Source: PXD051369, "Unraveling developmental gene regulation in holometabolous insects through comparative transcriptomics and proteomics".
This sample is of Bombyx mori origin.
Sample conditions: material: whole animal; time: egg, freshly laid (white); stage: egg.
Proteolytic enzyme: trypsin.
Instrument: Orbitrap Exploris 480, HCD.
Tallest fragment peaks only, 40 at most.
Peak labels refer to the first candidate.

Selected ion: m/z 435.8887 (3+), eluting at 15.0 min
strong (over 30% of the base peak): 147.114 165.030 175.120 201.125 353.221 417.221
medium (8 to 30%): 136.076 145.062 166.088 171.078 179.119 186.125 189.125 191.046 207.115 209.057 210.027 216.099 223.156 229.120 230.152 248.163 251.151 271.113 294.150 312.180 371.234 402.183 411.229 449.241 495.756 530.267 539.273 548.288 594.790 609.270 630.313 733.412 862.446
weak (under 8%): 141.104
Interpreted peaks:
147.114 y1 +K
248.163 y2 +T
411.229 y3 +Y
548.288 y4 +H
733.412 y5 +K[Carbamidomethyl]
862.446 y6 +E
495.756 y8++ +GA
539.273 y9++ +S
229.120 b2 +VE
230.152 y2-H2O
594.790 y10-H2O++
201.125 a2
216.099 internal SGA
402.183 internal HYT
136.076 imm Y
Likeliest peptide: VESGAEK[Carbamidomethyl]HYTK [0.90]
Calculated monoisotopic mass: 1304.6361 Da
Backbone bonds with an ion: 8 of 10
Measured neutral mass: 1304.644 Da